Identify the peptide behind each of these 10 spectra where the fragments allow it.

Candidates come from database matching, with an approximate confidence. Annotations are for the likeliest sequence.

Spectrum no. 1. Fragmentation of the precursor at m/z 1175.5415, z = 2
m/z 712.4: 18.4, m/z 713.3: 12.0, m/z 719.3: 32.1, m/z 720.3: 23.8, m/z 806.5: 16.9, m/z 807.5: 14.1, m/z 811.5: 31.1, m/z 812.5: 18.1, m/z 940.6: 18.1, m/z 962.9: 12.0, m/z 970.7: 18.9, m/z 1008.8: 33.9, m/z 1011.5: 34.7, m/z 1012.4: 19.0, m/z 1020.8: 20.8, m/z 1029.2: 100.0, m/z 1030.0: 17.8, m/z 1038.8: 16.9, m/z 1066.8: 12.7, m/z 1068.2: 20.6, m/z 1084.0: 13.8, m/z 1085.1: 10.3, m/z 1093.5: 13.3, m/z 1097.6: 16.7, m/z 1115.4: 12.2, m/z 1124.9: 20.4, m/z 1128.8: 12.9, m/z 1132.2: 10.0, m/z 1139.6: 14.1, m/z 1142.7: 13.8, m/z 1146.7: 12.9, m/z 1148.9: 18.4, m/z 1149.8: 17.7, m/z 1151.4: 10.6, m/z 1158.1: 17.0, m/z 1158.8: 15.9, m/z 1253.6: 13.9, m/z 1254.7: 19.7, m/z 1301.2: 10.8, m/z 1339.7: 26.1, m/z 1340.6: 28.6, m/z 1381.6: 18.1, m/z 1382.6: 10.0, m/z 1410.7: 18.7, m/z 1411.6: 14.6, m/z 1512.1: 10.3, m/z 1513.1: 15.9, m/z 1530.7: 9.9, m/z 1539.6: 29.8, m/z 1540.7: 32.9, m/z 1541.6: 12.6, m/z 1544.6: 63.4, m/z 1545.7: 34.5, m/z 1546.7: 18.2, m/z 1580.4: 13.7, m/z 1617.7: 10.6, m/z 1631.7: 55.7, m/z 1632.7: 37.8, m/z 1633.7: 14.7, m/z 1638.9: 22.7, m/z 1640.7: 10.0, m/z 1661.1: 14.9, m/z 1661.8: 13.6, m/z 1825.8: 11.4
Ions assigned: 719.3 -> y7; 806.5 -> y8; 1097.6 -> y10; 1339.7 -> y13; 1410.7 -> y14; 1539.6 -> y15; 1638.9 -> y16; 712.4 -> b7; 811.5 -> b8; 940.6 -> b9; 1011.5 -> b10; 1253.6 -> b13; 1381.6 -> b14; 1544.6 -> b15; 1631.7 -> b16; 812.5 -> b8 isotope; 1012.4 -> b10 isotope; 1382.6 -> b14 isotope; 1411.6 -> y14 isotope; 1540.7 -> y15 isotope; 1545.7 -> b15 isotope; 1632.7 -> b16 isotope
Call: APNGDAWVEAGGQQYSPSQIGAF
Estimated confidence: very likely, 90%
Other candidates: none

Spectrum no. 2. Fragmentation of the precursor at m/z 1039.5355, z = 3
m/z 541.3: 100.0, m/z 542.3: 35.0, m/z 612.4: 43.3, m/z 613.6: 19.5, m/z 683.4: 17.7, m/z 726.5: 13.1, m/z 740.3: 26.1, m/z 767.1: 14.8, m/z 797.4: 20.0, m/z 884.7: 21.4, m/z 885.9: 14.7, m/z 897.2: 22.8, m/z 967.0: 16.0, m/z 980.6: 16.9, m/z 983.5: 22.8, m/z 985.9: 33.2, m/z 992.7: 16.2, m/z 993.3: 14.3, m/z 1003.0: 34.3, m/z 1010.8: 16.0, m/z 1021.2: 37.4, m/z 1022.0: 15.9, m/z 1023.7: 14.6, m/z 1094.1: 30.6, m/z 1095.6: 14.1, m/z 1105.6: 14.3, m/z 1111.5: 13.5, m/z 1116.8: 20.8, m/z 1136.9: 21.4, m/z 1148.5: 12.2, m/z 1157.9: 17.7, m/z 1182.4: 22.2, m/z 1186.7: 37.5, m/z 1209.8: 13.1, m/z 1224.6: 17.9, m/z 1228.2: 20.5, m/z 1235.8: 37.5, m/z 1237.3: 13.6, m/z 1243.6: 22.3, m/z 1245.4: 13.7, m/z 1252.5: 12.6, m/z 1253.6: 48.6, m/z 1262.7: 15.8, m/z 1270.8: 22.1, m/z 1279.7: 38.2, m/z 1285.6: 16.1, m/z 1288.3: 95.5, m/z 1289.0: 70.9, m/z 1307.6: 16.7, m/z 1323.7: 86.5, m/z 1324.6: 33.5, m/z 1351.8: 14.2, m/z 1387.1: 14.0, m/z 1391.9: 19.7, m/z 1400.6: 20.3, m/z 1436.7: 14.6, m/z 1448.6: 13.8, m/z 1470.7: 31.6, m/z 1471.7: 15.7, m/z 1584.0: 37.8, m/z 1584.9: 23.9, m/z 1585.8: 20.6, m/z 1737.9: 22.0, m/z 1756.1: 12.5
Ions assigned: 541.3 -> y5; 612.4 -> y6; 683.4 -> y7; 740.3 -> y8; 884.7 -> y10; 767.1 -> y18^2; 897.2 -> y20^2; 1003.0 -> y22^2; 1245.4 -> y27^2; 726.5 -> b7; 797.4 -> b8; 1111.5 -> b11; 1224.6 -> b12; 1323.7 -> b13; 1470.7 -> b14; 1584.0 -> b15; 1756.1 -> b17; 980.6 -> b19^2; 1116.8 -> b23^2; 1252.5 -> b27^2; 1288.3 -> b28^2; 1285.6 -> y15-H2O; 1737.9 -> b17-H2O; 1243.6 -> b27-H2O^2; 542.3 -> y5 isotope; 613.6 -> y6 isotope; 885.9 -> y10 isotope; 1324.6 -> b13 isotope; 1471.7 -> b14 isotope; 1584.9 -> b15 isotope
Call: NAIQEAVANAELVFITAGM(ox)GGGTGSGAAPVVAR isolated at M+1
Estimated confidence: very likely, 90%
Other candidates: none

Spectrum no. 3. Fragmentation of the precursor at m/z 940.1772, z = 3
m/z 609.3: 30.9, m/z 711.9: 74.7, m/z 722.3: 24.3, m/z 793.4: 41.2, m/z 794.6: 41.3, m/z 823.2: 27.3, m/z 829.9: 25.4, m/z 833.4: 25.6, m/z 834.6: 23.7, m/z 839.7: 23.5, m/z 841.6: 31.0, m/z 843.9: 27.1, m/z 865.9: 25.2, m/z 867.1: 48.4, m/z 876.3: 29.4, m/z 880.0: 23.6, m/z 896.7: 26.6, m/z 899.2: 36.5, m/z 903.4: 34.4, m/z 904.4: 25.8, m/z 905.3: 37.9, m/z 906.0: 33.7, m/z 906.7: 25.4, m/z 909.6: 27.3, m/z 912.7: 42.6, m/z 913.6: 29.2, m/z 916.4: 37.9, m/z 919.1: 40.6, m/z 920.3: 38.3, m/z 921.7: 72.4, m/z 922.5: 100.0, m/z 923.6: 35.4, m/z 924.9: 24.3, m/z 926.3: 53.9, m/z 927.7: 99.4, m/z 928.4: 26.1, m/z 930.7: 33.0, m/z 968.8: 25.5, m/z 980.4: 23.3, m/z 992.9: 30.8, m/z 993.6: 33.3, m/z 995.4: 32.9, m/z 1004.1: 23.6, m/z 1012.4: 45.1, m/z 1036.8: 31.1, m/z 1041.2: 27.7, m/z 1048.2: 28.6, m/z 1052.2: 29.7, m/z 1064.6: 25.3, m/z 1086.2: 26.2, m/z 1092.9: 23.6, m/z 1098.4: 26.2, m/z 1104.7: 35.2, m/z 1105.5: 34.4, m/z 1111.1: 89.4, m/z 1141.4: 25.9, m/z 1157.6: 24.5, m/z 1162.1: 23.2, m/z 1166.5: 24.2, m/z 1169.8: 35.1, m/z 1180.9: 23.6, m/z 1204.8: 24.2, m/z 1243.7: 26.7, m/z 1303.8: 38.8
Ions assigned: 609.3 -> y5; 722.3 -> y6; 793.4 -> y7; 993.6 -> y9; 1064.6 -> y10; 912.7 -> b19^2; 1012.4 -> b21^2; 1048.2 -> b22^2; 1104.7 -> b23^2; 906.7 -> y27^3 or y8
Call: VVELIKPGMIVGLGTGSTASLAIEEM(ox)GK isolated at M+2
Estimated confidence: toss-up, 60%
Other candidates: none

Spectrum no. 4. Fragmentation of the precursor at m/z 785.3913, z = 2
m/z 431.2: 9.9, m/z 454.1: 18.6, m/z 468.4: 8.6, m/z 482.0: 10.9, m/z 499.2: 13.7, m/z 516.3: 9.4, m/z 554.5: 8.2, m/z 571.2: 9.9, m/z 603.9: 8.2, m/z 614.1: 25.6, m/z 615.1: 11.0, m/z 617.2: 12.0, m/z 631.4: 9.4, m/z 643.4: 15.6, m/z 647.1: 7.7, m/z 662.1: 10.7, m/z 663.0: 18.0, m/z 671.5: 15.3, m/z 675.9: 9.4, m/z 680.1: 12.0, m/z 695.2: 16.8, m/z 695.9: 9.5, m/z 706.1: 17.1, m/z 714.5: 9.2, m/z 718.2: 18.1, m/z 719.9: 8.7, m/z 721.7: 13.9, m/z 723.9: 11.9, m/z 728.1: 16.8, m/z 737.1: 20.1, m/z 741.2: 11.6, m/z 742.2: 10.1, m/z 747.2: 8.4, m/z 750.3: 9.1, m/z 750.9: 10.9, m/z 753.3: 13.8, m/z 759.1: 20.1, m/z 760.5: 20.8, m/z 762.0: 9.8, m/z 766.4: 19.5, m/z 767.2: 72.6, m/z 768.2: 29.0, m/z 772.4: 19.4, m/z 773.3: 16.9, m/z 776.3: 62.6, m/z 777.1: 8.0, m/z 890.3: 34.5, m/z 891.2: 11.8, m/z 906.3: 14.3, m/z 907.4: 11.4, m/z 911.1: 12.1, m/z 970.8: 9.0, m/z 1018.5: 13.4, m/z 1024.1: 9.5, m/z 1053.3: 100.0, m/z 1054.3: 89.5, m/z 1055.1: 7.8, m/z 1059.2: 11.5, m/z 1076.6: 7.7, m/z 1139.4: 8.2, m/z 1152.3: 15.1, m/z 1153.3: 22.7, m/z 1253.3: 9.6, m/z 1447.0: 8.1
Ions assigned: 431.2 -> y4; 631.4 -> y6; 718.2 -> y7; 890.3 -> y9; 1053.3 -> y10; 1152.3 -> y11; 680.1 -> b6; 1139.4 -> b11; 614.1 -> y6-NH3; 499.2 -> b5-H2O; 662.1 -> b6-H2O; 663.0 -> b6-NH3; 776.3 -> parent-H2O^2; 615.1 -> y6-NH3 isotope; 891.2 -> y9 isotope
Call: SN(deam)NTVYTASVTGQVK
Estimated confidence: toss-up, 50%
Other candidates: SNN(deam)TVYTASVTGQVK - toss-up, 45%
Too few site-determining ions to place the modification firmly.

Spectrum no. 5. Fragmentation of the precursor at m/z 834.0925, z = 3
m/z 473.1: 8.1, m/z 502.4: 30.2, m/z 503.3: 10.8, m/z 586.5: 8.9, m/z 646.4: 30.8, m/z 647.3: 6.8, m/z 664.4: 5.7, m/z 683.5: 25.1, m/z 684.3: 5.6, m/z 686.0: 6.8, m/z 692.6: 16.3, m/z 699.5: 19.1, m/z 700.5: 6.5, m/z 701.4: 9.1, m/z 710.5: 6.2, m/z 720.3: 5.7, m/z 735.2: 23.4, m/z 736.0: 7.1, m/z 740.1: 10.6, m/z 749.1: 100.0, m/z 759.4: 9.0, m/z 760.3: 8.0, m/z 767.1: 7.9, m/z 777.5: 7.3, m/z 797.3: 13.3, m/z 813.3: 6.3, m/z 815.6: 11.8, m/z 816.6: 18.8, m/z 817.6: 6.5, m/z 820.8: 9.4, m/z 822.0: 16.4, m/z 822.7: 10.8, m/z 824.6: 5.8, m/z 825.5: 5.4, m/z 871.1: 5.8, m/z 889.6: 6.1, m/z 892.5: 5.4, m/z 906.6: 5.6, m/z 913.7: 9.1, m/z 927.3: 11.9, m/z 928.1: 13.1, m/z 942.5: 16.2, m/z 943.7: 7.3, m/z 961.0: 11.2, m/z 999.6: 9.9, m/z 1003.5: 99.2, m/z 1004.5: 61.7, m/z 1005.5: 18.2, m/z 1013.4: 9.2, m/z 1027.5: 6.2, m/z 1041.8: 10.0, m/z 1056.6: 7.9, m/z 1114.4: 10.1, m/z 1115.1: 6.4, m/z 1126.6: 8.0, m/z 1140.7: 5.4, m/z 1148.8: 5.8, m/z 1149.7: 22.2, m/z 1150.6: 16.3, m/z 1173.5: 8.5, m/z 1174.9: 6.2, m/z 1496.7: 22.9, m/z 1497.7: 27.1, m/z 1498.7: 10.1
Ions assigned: 646.4 -> y6; 759.4 -> y7; 906.6 -> y8; 1003.5 -> y9; 502.4 -> y9^2; 1173.5 -> y11; 1126.6 -> b10; 692.6 -> b13^2; 1496.7 -> b14; 749.1 -> b14^2; 797.3 -> b15^2; 871.1 -> b16^2; 1148.8 -> b21^2; 889.6 -> y8-NH3; 683.5 -> b13-H2O^2; 740.1 -> b14-H2O^2; 647.3 -> y6 isotope; 1004.5 -> y9 isotope
Call: AEEALHDFVNVTGIPFLPTPM(ox)GK isolated at M+1
Estimated confidence: very likely, 90%
Other candidates: none

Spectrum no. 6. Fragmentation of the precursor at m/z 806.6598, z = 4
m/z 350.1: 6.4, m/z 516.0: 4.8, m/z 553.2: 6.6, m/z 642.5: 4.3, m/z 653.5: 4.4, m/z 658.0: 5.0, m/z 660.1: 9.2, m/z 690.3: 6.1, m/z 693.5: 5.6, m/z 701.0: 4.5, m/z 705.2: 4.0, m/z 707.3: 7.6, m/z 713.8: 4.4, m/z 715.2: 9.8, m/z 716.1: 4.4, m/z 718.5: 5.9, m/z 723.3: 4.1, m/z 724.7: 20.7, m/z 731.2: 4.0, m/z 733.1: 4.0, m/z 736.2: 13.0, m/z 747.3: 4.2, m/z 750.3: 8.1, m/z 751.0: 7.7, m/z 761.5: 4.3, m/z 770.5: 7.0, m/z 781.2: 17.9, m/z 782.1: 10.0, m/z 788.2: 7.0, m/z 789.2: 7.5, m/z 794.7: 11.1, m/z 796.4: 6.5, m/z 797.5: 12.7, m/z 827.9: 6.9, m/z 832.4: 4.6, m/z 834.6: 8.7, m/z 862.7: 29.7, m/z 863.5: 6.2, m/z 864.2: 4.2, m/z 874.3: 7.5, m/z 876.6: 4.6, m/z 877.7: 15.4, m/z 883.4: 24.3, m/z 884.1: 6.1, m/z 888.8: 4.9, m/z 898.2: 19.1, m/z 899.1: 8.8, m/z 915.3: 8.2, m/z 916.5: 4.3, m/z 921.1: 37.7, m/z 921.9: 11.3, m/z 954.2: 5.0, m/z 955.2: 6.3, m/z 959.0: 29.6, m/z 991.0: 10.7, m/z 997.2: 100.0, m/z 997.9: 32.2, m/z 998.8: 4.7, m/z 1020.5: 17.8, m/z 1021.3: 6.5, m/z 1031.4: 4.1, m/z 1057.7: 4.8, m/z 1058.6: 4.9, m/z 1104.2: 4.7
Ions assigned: 690.3 -> y6; 660.1 -> y12^2; 724.7 -> y13^2; 781.2 -> y14^2; 862.7 -> y15^2; 898.2 -> y16^2; 797.5 -> y21^3; 883.4 -> y23^3; 921.1 -> y24^3; 350.1 -> b3; 715.2 -> b12^2; 750.3 -> b13^2; 997.2 -> y26^3 or b26^3
Call: YADLIEQHTDELAYLETLDNGKPFVLSK isolated at M+1
Estimated confidence: toss-up, 45%
Other candidates: YADLIEQHTDELAYLETLDN(deam)GKPFVLSK - toss-up, 40%; YADLIEQ(deam)HTDELAYLETLDNGKPFVLSK - long shot, 5%
A deamidated peptide is hard to tell from a heavier isotope of the unmodified one.

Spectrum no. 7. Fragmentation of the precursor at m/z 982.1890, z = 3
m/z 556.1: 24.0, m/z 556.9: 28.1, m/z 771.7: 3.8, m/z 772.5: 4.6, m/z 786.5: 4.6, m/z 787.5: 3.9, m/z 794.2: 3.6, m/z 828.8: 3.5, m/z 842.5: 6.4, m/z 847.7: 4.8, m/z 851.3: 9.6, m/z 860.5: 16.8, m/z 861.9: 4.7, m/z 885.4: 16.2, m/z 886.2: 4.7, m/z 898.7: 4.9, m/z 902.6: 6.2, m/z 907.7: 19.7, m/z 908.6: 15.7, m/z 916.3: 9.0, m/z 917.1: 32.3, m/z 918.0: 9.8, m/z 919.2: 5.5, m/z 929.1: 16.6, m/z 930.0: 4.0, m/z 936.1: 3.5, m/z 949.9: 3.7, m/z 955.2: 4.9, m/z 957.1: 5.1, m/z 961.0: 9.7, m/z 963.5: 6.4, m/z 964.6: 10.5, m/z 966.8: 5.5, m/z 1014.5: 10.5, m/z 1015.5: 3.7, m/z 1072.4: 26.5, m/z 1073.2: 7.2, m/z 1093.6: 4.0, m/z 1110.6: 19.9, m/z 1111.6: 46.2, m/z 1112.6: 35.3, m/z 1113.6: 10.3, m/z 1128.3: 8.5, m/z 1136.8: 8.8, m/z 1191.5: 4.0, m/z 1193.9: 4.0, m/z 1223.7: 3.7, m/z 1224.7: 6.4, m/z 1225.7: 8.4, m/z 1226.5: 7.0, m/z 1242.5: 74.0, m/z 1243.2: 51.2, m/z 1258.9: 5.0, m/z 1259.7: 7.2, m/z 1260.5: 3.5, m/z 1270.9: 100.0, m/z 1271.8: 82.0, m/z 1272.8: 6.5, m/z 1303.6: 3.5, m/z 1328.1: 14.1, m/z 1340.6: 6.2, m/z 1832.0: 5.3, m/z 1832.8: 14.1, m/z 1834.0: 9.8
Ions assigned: no ion series assigned
Call: unidentified

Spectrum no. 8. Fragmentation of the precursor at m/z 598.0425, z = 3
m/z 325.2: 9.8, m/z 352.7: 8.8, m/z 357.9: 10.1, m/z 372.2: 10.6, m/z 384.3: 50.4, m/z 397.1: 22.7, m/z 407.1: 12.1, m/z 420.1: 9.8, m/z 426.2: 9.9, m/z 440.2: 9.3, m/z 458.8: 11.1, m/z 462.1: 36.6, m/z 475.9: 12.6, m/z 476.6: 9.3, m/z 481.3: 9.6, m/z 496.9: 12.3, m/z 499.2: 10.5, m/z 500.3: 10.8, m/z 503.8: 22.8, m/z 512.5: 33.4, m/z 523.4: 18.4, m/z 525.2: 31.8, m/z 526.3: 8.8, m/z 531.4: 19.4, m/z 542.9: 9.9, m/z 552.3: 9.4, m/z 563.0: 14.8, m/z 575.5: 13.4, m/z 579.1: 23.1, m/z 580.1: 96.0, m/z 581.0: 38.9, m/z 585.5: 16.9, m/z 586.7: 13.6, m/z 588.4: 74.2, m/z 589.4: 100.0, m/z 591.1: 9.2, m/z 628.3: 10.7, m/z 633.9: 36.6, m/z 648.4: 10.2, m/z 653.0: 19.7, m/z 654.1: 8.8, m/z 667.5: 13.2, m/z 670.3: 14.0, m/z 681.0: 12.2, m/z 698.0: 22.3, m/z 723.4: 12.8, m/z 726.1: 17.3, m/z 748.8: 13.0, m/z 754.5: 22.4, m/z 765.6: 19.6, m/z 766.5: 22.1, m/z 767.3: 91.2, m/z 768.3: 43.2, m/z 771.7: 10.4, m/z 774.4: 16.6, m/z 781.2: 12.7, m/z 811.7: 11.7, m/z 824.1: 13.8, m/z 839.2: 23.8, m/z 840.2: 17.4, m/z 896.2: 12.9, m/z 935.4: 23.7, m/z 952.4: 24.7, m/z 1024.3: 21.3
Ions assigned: 670.3 -> y6; 767.3 -> y7; 384.3 -> y7^2; 952.4 -> y9; 476.6 -> y9^2; 633.9 -> y13^2; 698.0 -> y15^2; 754.5 -> y16^2; 397.1 -> b4; 525.2 -> b6; 726.1 -> b9; 839.2 -> b10; 420.1 -> b10^2; 896.2 -> b11; 1024.3 -> b12; 512.5 -> b12^2; 766.5 -> b17^2; 526.3 -> b6 isotope; 768.3 -> y7 isotope
Call: VALLGASGGIGQPLALLLK isolated at M+1
Estimated confidence: very likely, 90%
Other candidates: none

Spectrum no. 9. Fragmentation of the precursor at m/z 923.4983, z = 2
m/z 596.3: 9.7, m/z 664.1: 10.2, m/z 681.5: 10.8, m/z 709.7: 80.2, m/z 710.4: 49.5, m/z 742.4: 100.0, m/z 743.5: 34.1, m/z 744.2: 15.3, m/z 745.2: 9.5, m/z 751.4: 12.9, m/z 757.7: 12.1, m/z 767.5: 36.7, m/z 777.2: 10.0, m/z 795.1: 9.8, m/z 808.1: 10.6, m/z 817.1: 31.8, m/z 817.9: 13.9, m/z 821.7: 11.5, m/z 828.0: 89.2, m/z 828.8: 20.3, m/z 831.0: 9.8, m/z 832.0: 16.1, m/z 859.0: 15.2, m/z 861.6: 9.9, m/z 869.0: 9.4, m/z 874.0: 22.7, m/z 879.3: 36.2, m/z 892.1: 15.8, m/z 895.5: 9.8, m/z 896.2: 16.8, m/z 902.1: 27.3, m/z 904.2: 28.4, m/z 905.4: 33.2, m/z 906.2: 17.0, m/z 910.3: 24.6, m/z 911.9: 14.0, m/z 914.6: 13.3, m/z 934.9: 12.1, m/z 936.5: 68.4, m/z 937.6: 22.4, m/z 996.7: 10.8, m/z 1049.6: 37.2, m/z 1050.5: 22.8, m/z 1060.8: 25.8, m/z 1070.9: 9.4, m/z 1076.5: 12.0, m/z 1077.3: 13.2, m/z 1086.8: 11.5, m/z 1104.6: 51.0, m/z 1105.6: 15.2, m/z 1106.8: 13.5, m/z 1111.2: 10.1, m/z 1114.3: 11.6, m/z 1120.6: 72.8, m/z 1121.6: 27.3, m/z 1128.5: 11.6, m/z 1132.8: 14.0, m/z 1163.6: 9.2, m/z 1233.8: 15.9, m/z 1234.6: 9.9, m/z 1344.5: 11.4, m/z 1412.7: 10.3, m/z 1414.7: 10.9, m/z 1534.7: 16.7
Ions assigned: 742.4 -> y8; 879.3 -> y9; 936.5 -> y10; 1049.6 -> y11; 1120.6 -> y12; 1233.8 -> y13; 681.5 -> y15^2; 710.4 -> y16^2; 767.5 -> y17^2; 817.1 -> y18^2; 874.0 -> y19^2; 1104.6 -> b12; 596.3 -> b7-NH3; 1076.5 -> a12; 914.6 -> parent-H2O^2; 743.5 -> y8 isotope; 937.6 -> y10 isotope; 1050.5 -> y11 isotope; 1105.6 -> b12 isotope; 1121.6 -> y12 isotope
Call: VNVN(deam)GGAIALGHPLGATGAR
Estimated confidence: very likely, 90%
Other candidates: none

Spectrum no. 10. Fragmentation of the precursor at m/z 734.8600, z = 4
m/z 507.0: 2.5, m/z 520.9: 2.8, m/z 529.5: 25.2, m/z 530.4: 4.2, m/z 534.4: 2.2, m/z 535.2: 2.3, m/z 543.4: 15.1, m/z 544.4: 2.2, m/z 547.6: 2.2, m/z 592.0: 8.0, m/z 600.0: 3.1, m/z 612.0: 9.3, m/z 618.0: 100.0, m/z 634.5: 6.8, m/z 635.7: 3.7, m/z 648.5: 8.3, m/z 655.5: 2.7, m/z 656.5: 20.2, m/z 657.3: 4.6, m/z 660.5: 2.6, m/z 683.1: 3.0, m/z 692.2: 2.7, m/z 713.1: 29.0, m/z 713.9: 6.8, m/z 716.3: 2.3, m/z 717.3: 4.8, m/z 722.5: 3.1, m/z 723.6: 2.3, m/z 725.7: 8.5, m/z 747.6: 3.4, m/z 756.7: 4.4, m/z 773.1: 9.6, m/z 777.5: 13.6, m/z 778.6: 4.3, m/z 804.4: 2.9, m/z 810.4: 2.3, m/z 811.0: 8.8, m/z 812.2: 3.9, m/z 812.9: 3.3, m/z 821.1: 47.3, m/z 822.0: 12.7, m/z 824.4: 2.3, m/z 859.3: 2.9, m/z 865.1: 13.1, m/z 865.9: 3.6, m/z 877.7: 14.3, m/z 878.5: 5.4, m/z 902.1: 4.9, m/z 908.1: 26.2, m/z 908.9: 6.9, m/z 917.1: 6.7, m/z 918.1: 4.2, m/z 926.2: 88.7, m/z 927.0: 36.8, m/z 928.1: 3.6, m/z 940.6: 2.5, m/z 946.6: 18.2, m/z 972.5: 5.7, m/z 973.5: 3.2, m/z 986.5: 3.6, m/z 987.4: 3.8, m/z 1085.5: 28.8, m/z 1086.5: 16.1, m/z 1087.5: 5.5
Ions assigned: 656.5 -> y11^2; 713.1 -> y12^2; 777.5 -> y13^2; 821.1 -> y14^2; 877.7 -> y15^2; 926.2 -> y16^2; 618.0 -> y16^3; 773.1 -> y20^3; 908.1 -> y23^3; 972.5 -> b8; 1085.5 -> b9; 543.4 -> b9^2; 592.0 -> b10^2; 648.5 -> b11^2; 973.5 -> b8 isotope; 1086.5 -> b9 isotope
Call: VDEYITHNLPLSEINNAFDLMHHGR isolated at M+1
Estimated confidence: near certain, 99%
Other candidates: none

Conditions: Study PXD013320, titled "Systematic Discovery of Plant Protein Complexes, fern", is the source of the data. Sample species: Ceratopteris richardii. Proteins were subjected to digestion with trypsin. The measurements were made on Orbitrap Fusion. MS2 resolution: low (0.5 m/z tolerance).